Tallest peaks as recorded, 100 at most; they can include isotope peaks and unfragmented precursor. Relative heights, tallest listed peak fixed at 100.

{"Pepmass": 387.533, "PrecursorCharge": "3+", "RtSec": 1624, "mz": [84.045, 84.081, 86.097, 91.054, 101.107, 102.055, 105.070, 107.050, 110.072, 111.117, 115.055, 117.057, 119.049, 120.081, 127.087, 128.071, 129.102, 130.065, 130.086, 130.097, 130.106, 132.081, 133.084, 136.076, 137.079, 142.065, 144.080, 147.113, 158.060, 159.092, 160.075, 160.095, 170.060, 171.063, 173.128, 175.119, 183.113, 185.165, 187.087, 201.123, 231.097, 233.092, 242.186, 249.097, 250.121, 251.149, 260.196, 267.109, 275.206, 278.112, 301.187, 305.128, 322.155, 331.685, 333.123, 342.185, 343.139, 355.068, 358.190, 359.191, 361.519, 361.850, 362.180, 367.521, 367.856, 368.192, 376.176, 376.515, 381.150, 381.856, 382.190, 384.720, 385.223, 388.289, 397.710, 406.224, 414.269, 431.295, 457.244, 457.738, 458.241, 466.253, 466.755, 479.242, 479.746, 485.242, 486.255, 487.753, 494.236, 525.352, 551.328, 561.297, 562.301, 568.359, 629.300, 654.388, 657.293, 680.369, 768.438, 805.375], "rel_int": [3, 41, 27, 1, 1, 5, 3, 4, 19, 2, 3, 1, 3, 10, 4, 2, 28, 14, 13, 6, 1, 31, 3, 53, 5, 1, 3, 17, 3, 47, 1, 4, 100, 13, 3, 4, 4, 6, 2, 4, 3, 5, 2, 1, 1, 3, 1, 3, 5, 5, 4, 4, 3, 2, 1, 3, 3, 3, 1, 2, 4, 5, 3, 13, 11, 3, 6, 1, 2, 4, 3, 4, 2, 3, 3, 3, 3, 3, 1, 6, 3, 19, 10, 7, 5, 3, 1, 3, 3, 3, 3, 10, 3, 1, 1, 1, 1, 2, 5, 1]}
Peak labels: 84.045 = imm. E-H2O | 84.081 = imm. K-NH3 | 86.097 = imm. L/I | 101.107 = imm. K | 102.055 = imm. E | 110.072 = imm. H | 129.102 = y1-H2O | 130.086 = y1-NH3 | 136.076 = imm. Y | 137.079 = imm. Y iso1 | 147.113 = y1 | 159.092 = imm. W | 160.095 = imm. W iso1 | 275.206 = y2 | 381.150 = internal NEH | 381.856 = prec-NH3 3+ | 382.190 = prec-NH3 3+ iso1 | 384.720 = y6 2+ | 385.223 = y6 2+ iso1 | 457.244 = y7-H2O 2+ | 457.738 = y7-NH3 2+ | 458.241 = y7-NH3 2+ iso1 | 466.253 = y7 2+ | 466.755 = y7 2+ iso1 | 494.236 = internal NEHL | 525.352 = y4 | 654.388 = y5 | 768.438 = y6
Hits:
1. (+43.01)-WYNEHLKK | 0.98
PTMs: carbamylation on the N-terminus
Monoisotopic mass: 1159.5774 Da
Matched intensity: 46%
Protein match: Exosome complex exonuclease RRP44 (DIS3, Q9Y2L1)
Protein positions: 155-162
Species: Homo sapiens
Precursor neutral mass: 1159.577 Da
Order not fixed by the main ion series: H5-L6

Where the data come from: Organism(s): Homo sapiens. Experimental condition: strain: LoVo. Protein digestion was performed with trypsin. The peptide ions were fragmented by HCD.